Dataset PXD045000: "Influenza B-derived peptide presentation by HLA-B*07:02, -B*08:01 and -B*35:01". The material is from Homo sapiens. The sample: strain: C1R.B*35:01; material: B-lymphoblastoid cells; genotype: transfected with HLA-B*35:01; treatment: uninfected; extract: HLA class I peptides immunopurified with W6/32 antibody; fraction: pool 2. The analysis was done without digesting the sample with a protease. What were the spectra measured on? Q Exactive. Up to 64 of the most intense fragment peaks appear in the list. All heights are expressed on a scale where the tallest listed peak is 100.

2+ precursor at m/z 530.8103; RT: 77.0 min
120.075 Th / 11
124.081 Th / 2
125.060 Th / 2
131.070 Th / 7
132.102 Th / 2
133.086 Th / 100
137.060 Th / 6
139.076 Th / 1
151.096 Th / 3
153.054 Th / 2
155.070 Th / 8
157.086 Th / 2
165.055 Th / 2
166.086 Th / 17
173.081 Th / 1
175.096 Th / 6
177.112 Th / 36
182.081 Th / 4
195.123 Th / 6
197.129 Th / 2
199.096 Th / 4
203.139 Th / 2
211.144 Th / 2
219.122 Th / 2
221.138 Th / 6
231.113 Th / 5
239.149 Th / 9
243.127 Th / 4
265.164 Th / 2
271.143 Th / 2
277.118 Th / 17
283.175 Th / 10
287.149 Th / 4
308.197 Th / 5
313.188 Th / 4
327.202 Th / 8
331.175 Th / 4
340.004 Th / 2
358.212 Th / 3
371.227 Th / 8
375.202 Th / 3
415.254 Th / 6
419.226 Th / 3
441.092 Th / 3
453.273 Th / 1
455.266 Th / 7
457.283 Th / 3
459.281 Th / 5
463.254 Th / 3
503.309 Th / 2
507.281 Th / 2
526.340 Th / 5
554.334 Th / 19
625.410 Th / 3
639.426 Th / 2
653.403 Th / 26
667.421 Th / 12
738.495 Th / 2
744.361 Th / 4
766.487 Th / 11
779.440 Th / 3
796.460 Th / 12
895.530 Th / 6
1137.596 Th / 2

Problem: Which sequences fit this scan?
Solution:
1) VPPLFVIEF: very high

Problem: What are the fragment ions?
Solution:
y(1): 166.09
y(4): 507.28
b(2): 197.13
b(5): 554.33
b(6): 653.40
b(7): 766.49
b(8): 895.53
y(2)-H2O: 277.12
a(5): 526.34
a(6): 625.41
a(7): 738.50
PPL internal: 308.20
PLF internal: 358.21
PPLF internal: 455.27
PLFV internal: 457.28
PPLFVI internal: 667.42

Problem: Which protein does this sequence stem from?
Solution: AP-3 complex subunit mu-1 (AP3M1, Q9Y2T2), residues 74 to 82 (other genes whose proteins hold it: 1).

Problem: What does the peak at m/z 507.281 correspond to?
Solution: m/z 507.281 = y(4); the last 4 residues (VIEF), charge 1+.

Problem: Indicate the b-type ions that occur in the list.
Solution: b2, b5, b6, b7 and b8.

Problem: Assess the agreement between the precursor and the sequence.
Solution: Calc. m/z 530.8075, error +5.3 ppm.